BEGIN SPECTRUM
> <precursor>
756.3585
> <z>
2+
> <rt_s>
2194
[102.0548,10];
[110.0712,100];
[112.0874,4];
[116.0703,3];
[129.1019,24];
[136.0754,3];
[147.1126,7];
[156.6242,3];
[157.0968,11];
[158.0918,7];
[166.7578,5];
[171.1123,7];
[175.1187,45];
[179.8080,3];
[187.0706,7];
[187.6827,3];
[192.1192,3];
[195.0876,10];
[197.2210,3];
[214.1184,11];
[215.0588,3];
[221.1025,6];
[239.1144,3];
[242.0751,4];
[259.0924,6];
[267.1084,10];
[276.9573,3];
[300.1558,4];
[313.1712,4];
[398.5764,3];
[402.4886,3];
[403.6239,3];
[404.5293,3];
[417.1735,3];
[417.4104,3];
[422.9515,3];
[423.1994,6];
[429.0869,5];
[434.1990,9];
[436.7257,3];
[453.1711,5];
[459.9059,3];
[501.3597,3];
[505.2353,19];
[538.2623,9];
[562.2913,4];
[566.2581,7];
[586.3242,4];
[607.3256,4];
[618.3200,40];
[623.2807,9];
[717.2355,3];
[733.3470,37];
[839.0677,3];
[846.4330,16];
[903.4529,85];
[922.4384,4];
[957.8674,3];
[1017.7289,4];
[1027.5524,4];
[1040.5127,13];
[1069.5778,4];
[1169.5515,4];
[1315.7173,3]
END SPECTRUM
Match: [+43.0058]-IGEEHGIDLAGSDR
Estimated confidence: firm
Mass error: +0.8 ppm; Share of listed intensity explained: 77%; Bonds covered: 11 of 13; Observed mass: 1510.702 Da
Fragment matches: 110.0712 -> Imm-H, 903.4529 -> y9+, 175.1187 -> y1+, 618.3200 -> y6+, 733.3470 -> y7+, 129.1019 -> a1+, 505.2353 -> y5+, 846.4330 -> y8+, 1040.5127 -> y10+, 157.0968 -> b1+, 214.1184 -> b2+, 267.1084 -> int. EH, 102.0548 -> Imm-E, 195.0876 -> int. HG, 434.1990 -> y4+, 171.1123 -> int. GI, 187.0706 -> int. GE, 158.0918 -> y1-NH3+, 259.0924 -> int. EE, 423.1994 -> int. HGID, 453.1711 -> int. GEEH, 112.0874 -> Imm-R-NH3, 300.1558 -> int. DLA, 1169.5515 -> y11+, 417.1735 -> y4-NH3+, 239.1144 -> int. EH-CO

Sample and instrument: The specimen is from Homo sapiens. Recorded for this sample: clinical group: histologically normal; time: adult; material: platelets; extract: basic reversed-phase peptide fractionation; method: basic reversed-phase fractionation, LTQ Orbitrap Velos; fraction: 22. Peptide fragmentation: HCD.